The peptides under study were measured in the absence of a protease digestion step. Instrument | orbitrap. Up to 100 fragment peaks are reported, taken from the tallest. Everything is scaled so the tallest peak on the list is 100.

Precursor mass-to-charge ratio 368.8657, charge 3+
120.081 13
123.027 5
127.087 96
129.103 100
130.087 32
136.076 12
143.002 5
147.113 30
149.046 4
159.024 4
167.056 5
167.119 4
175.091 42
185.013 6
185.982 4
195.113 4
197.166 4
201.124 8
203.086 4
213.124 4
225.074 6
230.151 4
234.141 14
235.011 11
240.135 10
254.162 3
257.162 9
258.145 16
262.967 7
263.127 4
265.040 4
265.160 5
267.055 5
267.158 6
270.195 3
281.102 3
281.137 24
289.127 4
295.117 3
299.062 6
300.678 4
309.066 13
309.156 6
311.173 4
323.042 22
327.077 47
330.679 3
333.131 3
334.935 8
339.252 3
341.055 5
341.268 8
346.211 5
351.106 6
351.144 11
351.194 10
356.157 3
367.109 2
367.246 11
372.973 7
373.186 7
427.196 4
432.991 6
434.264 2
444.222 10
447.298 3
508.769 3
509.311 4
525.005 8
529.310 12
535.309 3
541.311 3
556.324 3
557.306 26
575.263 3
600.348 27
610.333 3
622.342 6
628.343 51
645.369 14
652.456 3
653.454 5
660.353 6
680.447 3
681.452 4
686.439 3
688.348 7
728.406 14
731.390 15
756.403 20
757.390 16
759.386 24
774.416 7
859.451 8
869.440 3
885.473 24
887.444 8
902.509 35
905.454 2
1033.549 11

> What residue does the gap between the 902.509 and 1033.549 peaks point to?
The gap amounts to 131.040; the matching residue is methionine (M) at residue mass 131.040.

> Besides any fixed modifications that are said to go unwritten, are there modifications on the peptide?
Nope.

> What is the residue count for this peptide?
10 residues.

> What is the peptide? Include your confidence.
AMSERALAQK - 0.99

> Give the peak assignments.
ion	m/z
y1-H2O	129.10
y1-NH3	130.09
y1	147.11
a2	175.09
b2	203.09
y4++	230.15
y2-H2O	257.16
y2-NH3	258.15
y3	346.21
SER internal	373.19
SERA internal	444.22
y9-NH3++	508.77
b5	575.26
y6	686.44
a7	731.39
b7	759.39
y8	902.51
y9	1033.55

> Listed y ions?
y1, y3, y4, y6, y8 and y9.